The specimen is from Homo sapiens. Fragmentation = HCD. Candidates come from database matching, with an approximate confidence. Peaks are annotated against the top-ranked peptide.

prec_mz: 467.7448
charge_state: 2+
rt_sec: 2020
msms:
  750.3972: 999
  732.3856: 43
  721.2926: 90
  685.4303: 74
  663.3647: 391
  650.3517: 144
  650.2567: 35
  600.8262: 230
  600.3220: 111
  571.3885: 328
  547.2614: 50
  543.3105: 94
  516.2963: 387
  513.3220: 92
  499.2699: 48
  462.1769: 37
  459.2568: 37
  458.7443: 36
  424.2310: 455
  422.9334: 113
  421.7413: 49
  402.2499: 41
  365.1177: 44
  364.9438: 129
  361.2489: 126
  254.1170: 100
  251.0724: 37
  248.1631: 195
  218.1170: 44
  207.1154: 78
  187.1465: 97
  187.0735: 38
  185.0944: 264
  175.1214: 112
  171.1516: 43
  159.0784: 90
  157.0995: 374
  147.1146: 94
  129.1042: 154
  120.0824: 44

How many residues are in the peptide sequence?
Residues: 8.

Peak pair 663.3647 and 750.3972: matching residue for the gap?
With a residue mass of 87.0320, serine (S) matches the gap of 87.0325.

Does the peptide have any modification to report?
Negative.

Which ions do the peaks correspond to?
750.3972: y(6), 424.2310: y(7)^2+, 663.3647: y(5), 516.2963: y(4), 157.0995: a(2), 185.0944: b(2), 175.1214: y(1), 254.1170: b(3)-H2O, 499.2699: y(4)-NH3, 120.0824: F immonium, 732.3856: y(6)-H2O, 402.2499: y(3), 458.7443: parent-H2O^2+

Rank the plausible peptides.
- SPSFNNLR (99%)

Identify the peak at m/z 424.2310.
That's y(7)^2+ at m/z 424.2310, in other words the last 7 residues (PSFNNLR), charge 2+.

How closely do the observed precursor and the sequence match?
Compared with the calculated m/z (467.7407), the error amounts to +8.8 ppm.

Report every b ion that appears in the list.
b2.